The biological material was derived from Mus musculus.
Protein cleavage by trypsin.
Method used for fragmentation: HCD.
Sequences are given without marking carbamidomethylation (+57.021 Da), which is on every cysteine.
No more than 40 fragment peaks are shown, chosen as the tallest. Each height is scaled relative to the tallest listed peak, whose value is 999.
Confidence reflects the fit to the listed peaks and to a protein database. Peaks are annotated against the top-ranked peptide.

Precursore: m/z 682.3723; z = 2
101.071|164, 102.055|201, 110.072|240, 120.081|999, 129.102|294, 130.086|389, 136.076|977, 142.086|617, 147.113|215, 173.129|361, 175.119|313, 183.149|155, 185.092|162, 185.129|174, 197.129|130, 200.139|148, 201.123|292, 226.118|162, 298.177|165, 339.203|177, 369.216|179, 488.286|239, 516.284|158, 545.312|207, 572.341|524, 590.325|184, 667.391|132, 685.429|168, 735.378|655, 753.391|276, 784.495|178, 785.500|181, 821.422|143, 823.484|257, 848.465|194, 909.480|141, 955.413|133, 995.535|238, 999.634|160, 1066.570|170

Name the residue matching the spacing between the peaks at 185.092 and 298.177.
The difference is 113.085, which corresponds to leucine or isoleucine (L/I), residue mass 113.084.

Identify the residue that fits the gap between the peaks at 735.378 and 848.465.
The difference is 113.087, which corresponds to leucine or isoleucine (L/I), residue mass 113.084.

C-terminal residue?
Arginine, written R.

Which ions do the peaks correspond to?
y1 +R (175.119), y7 (735.378), y8 +I (848.465), y9 +F (995.535), y10 +A (1066.570), y11²⁺ +L (590.325), b2 +SP (185.092), b3 +L (298.177), b4 +A (369.216), b5 +F (516.284), a5 (488.286), immonium F (120.081)

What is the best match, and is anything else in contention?
SPLAFIPFSAGTR (0.99)

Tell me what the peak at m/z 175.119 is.
At m/z 175.119 the ion is y1, which denotes the last residue (R), charge 1+.

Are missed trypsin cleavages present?
Count: 0.

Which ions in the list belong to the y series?
y1, y7, y8, y9, y10 and y11.